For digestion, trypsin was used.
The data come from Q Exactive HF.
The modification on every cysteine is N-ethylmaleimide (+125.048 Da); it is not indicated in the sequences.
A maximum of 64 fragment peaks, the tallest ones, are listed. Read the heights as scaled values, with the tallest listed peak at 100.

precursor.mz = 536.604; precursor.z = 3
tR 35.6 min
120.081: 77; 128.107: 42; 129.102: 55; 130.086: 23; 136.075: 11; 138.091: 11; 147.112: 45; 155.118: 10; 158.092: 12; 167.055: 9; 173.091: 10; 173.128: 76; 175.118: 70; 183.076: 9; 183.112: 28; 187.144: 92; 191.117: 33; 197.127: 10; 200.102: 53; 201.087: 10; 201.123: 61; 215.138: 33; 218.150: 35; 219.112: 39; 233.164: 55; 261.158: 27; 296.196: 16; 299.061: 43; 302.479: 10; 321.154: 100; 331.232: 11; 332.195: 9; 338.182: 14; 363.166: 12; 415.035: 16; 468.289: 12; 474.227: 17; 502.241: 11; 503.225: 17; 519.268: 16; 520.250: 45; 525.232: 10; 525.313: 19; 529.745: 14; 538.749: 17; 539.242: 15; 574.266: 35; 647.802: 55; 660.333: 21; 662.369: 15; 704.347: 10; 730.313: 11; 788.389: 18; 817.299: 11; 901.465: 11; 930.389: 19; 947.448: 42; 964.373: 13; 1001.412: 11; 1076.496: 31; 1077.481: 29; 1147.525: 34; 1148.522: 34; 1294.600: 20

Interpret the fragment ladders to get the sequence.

The precursor ion at m/z 536.604 carries charge 3+, so its neutral mass is 1606.790 Da.

y series, read from the C-terminus, starting from water plus a proton (19.018):
y1 147.112: +128.094 = K
y2 218.150: +71.038 = A
y3 331.232: +113.082 = L/I
y4 468.289: +137.057 = H
y5 525.313: +57.024 = G
y6 662.369: +137.056 = H
y8 947.448: +285.079 = tentatively C(+125.05) + G, order unknown
y9 1076.496: +129.048 = E
y10 1147.525: +71.029 = A
y11 1294.600: +147.075 = F
From the last y ion to the whole peptide (MH+): 313.20 = an unresolved gap

Putting the steps together: [313.20 Da]FAE[285.079 Da]HGHLAK. This is not a full sequence. Read L as L or I.

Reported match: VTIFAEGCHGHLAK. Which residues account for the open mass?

313.20: VTI, 313.200 by calculation
285.079: GC[+125.0477], 285.078 by calculation
Whole peptide: calculated 1606.793 Da, measured 1606.790.

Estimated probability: 99%
Fragment assignments: {"147.11": "y1", "218.15": "y2", "331.23": "y3", "468.29": "y4", "525.31": "y5", "662.37": "y6", "947.45": "y8", "474.23": "y8++", "1076.50": "y9", "538.75": "y9++", "1147.53": "y10", "574.27": "y10++", "1294.60": "y11", "647.80": "y11++", "704.35": "y12++", "201.12": "b2", "129.10": "y1-H2O", "130.09": "y1-NH3", "529.75": "y9-H2O++", "183.11": "b2-H2O", "296.20": "b3-H2O", "173.13": "a2", "332.20": "int(IFA)", "120.08": "immonium F", "1148.52": "y10 M+1"}